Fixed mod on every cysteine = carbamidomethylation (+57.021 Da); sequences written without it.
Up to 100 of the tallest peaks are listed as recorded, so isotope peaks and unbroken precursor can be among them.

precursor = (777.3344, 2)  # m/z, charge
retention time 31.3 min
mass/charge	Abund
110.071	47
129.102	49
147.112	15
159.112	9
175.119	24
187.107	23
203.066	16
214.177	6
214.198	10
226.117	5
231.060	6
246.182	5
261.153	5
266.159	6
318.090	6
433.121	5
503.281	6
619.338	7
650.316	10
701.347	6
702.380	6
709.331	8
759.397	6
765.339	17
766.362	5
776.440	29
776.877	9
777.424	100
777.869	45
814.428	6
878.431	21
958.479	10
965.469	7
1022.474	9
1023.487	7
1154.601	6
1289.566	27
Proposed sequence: VSDDDGSLDM(ox)EQVK (prob. 99%)
Elemental formula: C61H100N16O29S; Theoretical neutral mass: 1552.6563 Da; Mass error: -1.3 ppm; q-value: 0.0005; Organism: Dreissena polymorpha; Precursor neutral mass: 1552.654 Da; Order not fixed by the main ion series: V1-S2, E11-Q12
Fragment matches:
| m/z | ion |
|---|---|
| 129.102 | y1-H2O |
| 147.112 | y1 |
| 159.112 | a2 |
| 187.107 | b2 |
| 246.182 | y2 |
| 318.090 | int. SDD |
| 433.121 | int. SDDD |
| 503.281 | y4 |
| 650.316 | y5 |
| 701.347 | y6-CH4SO |
| 765.339 | y6 |
| 814.428 | y7-CH4SO |
| 878.431 | y7 |
| 958.479 | y9-CH4SO |
| 965.469 | y8 |
| 1022.474 | y9 |

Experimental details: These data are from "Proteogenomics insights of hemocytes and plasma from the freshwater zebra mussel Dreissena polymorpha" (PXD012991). The sample was sourced from Dreissena polymorpha. Proteins were subjected to digestion with trypsin. Instrument | Q Exactive.